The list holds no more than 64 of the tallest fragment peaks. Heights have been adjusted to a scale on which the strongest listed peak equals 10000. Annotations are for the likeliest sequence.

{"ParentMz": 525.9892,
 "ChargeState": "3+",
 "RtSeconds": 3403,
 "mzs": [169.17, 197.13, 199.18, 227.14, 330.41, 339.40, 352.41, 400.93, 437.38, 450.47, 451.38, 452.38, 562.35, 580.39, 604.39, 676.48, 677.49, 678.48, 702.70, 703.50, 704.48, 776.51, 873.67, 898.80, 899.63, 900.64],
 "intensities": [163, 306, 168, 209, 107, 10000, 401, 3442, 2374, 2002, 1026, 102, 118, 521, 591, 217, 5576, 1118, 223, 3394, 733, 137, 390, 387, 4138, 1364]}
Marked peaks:
339.40,y3++
677.49,y3
899.63,b6
400.93,b5++
703.50,b4
437.38,y5++
450.47,b6++
900.64,b6 iso1
678.48,y3 iso1
451.38,y1
704.48,b4 iso1
604.39,b3
580.39,y2
352.41,b4++
873.67,y5
776.51,y4
452.38,y1 iso1
Assignment: [+304.2054]-ALDVPVPEK[+304.2054]
Certainty: 99%
Close rivals: none
Mods: an iTRAQ 8-plex tag on the N-terminus and an iTRAQ 8-plex tag on K9
Elemental formula: C58[13C]14H122N16[15N]2O20
Calculated mass: 1574.9493 Da
Matched intensity: 95%
Protein: Fibronectin type III and SPRY domain containing 1-like (Fsd1l, A0A0G2JZ60)
Position in protein: 421-429
Neutral mass: 1574.946 Da

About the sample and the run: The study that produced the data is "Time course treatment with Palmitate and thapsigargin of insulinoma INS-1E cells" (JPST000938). The sample derives from Rattus rattus. The sample: material: INS-1E insulinoma cells; strain: INS-1E. The digesting enzyme was trypsin. The spectra come from LTQ Orbitrap Velos, and fragmentation was by CID. Fragment masses are of low resolution, good to about 0.5 m/z.